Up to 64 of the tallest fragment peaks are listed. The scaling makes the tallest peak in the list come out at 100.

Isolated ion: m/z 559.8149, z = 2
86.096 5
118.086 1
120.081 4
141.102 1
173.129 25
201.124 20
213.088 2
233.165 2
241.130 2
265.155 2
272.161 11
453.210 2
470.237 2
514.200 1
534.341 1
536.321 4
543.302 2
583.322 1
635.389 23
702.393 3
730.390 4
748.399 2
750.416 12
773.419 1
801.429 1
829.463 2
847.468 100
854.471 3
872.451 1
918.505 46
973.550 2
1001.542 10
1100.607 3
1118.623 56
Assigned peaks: 118.086 [y1 +V], 265.155 [y2 +F], 534.341 [y4 +RL], 635.389 [y5 +T], 750.416 [y6 +D], 847.468 [y7 +P], 918.505 [y8 +A], 201.124 [b2 +SL], 272.161 [b3 +A], 854.471 [b8], 1001.542 [b9 +F], 829.463 [y7-H2O], 173.129 [a2], 973.550 [a9], 1118.623 [precursor], 213.088 [internal PD], 470.237 [internal PDTR], 583.322 [internal PDTRL], 730.390 [internal PDTRLF], 86.096 [Imm-L/I], 120.081 [Imm-F]
Likeliest peptide: SLAPDTRLFV
Chance of being right: 99%
Runners-up: nothing close
Modifications: none | Theoretical neutral mass: 1117.6132 Da | Precursor error: +1.9 ppm | Share of listed intensity explained: 93% | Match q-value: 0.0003 | Neutral mass: 1117.615 Da | Residues whose order the peaks leave open: S1-L2, R7-L8

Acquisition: The sample material stems from Homo sapiens. There was no protease digestion in this experiment. What were the spectra measured on? Orbitrap Fusion.